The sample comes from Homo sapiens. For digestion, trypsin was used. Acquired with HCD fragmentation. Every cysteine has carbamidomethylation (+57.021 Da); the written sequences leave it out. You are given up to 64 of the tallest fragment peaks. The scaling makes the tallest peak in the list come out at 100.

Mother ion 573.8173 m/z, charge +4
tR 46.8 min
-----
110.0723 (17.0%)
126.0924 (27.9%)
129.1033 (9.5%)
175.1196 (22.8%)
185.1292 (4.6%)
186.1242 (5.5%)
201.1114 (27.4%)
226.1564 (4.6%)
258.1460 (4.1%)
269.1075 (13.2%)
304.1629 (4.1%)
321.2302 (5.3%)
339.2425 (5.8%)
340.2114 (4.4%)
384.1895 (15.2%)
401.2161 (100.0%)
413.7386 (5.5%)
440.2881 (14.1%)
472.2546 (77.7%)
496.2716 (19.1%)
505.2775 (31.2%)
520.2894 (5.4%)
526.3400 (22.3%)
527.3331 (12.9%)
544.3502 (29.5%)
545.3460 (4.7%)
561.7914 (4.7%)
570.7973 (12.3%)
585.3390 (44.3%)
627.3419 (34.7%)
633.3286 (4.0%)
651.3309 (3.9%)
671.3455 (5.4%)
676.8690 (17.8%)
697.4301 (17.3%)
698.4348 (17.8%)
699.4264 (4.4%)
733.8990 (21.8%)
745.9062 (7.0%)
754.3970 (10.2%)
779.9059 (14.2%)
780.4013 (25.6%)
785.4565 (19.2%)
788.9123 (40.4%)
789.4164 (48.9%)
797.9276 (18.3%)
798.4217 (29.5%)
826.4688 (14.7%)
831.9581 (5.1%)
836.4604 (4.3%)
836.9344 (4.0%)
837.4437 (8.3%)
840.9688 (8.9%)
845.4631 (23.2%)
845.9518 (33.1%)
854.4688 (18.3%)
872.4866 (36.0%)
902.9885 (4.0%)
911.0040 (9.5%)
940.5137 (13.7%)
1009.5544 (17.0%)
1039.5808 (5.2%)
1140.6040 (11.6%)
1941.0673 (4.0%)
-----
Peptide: KPLTSK[+42.0106]ENVLMHSSILAPER - 0.95
Modifications: acetylation on K6 | Molecular formula: C100H170N28O31S | Error: +4.1 ppm | Share of listed intensity explained: 81% | Bond coverage: 17 of 19 | Taxon: Homo sapiens | Observed mass: 2291.240 Da
What each peak is: 401.2161 = y3; 472.2546 = y4; 789.4164 = b14-NH3^2; 585.3390 = y5; 788.9123 = b14-H2O^2; 872.4866 = y8; 627.3419 = y11^2; 845.9518 = b15-NH3^2; 505.2775 = y9^2; 798.4217 = y14^2; 126.0924 = imm. K(ac)-NH3; 201.1114 = y3^2; 845.4631 = b15-H2O^2; 175.1196 = y1; 733.8990 = y13^2; 785.4565 = y7; 496.2716 = y9-H2O^2; 797.9276 = b14^2; 854.4688 = b15^2; 676.8690 = y12^2; 697.4301 = b6; 1009.5544 = y9; 110.0723 = imm. H; 384.1895 = y3-NH3; 826.4688 = b7; 440.2881 = b4; 940.5137 = b8; 269.1075 = int MH; 570.7973 = y10^2; 754.3970 = b13^2; 911.0040 = b16^2; 339.2425 = b3; 413.7386 = b7^2; 520.2894 = b9^2; 321.2302 = b3-H2O; 1039.5808 = b9; 561.7914 = y10-H2O^2; 185.1292 = int LA; 226.1564 = b2; 340.2114 = b6-H2O^2; 304.1629 = y2; 258.1460 = int SK[+42.0106]